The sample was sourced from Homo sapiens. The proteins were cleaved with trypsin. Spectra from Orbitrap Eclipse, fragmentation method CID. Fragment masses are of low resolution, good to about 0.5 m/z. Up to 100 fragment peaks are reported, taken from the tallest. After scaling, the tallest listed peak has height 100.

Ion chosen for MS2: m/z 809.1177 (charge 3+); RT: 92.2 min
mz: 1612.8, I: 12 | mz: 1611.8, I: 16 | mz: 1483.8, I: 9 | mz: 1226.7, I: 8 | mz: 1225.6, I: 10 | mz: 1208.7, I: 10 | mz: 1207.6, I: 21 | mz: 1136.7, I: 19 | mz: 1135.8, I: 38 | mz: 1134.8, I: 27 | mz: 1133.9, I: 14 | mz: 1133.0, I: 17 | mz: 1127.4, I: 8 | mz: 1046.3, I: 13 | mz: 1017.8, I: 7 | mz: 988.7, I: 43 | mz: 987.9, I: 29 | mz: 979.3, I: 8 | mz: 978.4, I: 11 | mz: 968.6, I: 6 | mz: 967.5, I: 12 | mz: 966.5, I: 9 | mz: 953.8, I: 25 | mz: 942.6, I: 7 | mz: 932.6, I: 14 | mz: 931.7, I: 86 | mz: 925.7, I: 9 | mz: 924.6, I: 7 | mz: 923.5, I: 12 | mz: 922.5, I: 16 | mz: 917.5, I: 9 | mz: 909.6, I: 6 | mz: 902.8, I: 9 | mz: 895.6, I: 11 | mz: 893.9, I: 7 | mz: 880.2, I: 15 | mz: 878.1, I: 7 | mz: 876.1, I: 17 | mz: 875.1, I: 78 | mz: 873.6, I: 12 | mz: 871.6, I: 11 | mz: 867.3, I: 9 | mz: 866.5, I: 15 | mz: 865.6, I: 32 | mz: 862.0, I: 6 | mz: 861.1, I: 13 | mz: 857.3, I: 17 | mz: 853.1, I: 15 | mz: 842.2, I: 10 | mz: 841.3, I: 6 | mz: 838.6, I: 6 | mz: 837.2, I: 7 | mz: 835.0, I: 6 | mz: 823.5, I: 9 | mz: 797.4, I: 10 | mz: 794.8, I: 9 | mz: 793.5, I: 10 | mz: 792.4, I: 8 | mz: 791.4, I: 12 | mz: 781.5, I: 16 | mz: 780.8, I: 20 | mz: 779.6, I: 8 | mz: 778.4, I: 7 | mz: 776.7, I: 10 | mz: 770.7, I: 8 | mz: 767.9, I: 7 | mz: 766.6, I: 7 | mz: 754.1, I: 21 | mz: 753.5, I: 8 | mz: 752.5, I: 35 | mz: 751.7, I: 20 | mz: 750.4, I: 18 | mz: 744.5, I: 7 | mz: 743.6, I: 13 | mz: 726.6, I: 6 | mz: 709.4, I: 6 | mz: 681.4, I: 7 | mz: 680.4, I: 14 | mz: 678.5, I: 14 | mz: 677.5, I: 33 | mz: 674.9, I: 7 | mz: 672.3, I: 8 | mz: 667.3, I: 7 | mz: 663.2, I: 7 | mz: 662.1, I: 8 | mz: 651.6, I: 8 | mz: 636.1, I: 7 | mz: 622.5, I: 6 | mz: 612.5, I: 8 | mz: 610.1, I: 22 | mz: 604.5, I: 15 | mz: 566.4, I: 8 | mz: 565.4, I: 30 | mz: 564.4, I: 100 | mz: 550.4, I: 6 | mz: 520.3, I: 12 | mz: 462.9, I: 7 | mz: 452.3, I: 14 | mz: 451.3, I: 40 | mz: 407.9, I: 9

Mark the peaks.
| m/z | ion |
|---|---|
| 451.3 | y1 +K[TMTpro] |
| 564.4 | y2 +L |
| 677.5 | y3 +I |
| 407.9 | y4^2 +H |
| 942.6 | y5 +Q |
| 610.1 | y7^2 +YL |
| 667.3 | y8^2 +D |
| 780.8 | y10^2 +LN |
| 838.6 | y11^2 +D |
| 953.8 | y13^2 +MV |
| 520.3 | b2 +[TMTpro]-TN |
| 750.4 | b4 +MV |
| 865.6 | b5 +D |
| 1207.6 | b8 +LND |
| 604.5 | b8^2 |
| 1483.8 | b10 +YL |
| 1611.8 | b11 +Q |
| 875.1 | b12^2 +H |
| 931.7 | b13^2 +I |
| 987.9 | b14^2 +L |
| 797.4 | b11-H2O^2 |
| 922.5 | b13-H2O^2 |
| 452.3 | y1+i |
| 565.4 | y2+i |
| 678.5 | y3+i |
| 866.5 | b5+i |
| 1208.7 | b8+i |
| 1612.8 | b11+i |

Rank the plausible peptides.
#1 [TMTpro]-TNMVDLNDYLQHILK[TMTpro], 99%

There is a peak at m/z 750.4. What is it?
What appears at m/z 750.4 is b4, namely the first 4 residues (TNMV), charge 1+.

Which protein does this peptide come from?
Coatomer subunit beta (COPB1, P53618), residues 857 to 871.